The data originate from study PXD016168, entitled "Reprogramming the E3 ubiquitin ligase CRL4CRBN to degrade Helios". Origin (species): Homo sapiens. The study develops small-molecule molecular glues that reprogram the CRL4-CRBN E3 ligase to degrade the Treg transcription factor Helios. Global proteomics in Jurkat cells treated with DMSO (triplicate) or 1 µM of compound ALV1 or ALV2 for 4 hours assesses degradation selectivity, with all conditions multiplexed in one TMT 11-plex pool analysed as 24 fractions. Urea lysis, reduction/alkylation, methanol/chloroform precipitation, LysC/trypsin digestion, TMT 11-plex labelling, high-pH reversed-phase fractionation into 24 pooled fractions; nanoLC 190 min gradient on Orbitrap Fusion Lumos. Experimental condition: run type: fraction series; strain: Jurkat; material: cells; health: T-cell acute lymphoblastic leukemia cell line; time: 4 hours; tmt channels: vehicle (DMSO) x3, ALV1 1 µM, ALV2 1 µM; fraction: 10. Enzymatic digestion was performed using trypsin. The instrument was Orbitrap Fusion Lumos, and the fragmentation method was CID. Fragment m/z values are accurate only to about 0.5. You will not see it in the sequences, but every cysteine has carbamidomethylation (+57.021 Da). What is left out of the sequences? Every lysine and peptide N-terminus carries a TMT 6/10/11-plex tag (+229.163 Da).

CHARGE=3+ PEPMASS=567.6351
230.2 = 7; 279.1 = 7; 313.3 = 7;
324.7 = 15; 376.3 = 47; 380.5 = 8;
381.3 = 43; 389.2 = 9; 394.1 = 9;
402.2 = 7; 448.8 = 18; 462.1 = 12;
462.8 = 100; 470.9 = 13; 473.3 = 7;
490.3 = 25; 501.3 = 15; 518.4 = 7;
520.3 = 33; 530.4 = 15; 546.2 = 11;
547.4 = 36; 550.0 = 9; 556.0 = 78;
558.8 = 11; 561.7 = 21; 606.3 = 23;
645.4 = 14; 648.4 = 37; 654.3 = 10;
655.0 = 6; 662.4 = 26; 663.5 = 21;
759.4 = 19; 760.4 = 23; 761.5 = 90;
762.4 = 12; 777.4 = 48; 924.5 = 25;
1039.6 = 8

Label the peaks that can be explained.
376.3 -> y(1), 490.3 -> y(2), 547.4 -> y(3), 662.4 -> y(4), 777.4 -> y(5), 389.2 -> y(5)++, 470.9 -> y(6)++, 402.2 -> b(2), 501.3 -> b(3), 648.4 -> b(4), 324.7 -> b(4)++, 761.5 -> b(5), 381.3 -> b(5)++, 924.5 -> b(6), 462.8 -> b(6)++, 1039.6 -> b(7), 520.3 -> b(7)++, 606.3 -> b(9)++, 530.4 -> y(3)-NH3, 645.4 -> y(4)-NH3, 759.4 -> y(5)-H2O, 760.4 -> y(5)-NH3, 518.4 -> y(7)-H2O++, 654.3 -> b(10)-H2O++, 561.7 -> precursor-H2O+++, 762.4 -> b(5) 13C

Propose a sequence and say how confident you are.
{"ATVM[Oxidation]LYDDGNK": "99%"}

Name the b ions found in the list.
b2, b3, b4, b5, b6, b7 and b9.

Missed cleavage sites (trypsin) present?
No.